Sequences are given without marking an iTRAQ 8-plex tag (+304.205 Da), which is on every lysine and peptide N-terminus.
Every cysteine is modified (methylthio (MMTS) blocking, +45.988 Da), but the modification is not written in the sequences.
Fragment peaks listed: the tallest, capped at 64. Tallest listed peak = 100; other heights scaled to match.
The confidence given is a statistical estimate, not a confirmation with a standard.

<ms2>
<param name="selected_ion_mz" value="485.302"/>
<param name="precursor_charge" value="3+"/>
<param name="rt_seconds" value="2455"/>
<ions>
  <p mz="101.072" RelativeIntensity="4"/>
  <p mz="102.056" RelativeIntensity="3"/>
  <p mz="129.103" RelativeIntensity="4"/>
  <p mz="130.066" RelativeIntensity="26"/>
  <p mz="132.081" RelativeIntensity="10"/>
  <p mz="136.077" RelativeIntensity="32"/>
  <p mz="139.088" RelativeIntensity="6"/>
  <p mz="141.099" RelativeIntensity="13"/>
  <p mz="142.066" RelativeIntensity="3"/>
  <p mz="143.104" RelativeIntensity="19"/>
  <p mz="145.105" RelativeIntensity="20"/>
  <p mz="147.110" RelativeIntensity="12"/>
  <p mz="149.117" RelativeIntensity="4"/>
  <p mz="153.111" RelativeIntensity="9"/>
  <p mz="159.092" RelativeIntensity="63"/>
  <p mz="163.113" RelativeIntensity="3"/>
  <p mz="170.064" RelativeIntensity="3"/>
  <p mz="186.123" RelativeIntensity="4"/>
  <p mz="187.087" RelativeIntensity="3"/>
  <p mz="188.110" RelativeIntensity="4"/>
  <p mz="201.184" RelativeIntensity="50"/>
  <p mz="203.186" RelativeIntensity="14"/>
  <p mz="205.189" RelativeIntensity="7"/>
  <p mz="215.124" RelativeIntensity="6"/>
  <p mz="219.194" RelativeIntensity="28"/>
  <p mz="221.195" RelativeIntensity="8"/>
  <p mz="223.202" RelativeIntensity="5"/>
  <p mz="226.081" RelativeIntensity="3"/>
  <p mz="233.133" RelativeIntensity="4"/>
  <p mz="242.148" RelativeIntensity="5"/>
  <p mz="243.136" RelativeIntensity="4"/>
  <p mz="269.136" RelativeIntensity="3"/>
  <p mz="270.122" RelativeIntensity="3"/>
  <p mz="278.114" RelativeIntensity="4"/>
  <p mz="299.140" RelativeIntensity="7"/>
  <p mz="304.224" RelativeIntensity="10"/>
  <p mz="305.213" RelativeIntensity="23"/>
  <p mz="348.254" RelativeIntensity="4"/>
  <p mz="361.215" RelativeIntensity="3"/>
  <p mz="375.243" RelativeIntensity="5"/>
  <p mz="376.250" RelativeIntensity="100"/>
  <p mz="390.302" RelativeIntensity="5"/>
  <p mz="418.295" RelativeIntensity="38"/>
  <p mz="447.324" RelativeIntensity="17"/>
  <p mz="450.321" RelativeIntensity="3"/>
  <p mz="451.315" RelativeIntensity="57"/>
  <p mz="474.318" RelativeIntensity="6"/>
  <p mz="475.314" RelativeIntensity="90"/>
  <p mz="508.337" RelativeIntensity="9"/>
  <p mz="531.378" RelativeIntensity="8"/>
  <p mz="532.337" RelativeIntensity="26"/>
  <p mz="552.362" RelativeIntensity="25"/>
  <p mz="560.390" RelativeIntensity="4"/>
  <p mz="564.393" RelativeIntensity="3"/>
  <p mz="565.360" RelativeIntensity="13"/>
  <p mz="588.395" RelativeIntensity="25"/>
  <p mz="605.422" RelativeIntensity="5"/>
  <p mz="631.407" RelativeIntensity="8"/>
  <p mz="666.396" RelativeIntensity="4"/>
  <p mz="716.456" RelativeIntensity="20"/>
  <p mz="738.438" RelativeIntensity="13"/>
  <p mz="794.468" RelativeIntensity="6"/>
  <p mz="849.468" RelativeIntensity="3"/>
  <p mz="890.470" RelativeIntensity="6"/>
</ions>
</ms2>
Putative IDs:
1) AVLQWTK (confidence 99%)
Modifications: only the fixed ones
Formula: C54[13C]14H112N16[15N]2O16
Calculated monoisotopic mass: 1452.8914 Da
Organism: Homo sapiens
Precursor neutral mass: 1452.884 Da
Residues whose order the peaks leave open: none
Ion assignments: [(101.072, "immonium Q"), (159.092, "immonium W"), (242.148, "internal LQ"), (305.213, "intact tag"), (348.254, "a1"), (376.250, "b1"), (447.324, "a2"), (451.315, "y1"), (475.314, "b2"), (552.362, "y2"), (588.395, "b3"), (716.456, "b4"), (738.438, "y3"), (849.468, "y4-NH3")]

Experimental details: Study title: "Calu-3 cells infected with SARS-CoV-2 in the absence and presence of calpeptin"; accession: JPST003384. Material from Homo sapiens was analysed. Sample conditions: strain: Calu-3; material: cells. Enzyme: trypsin. The data come from TripleTOF 5600.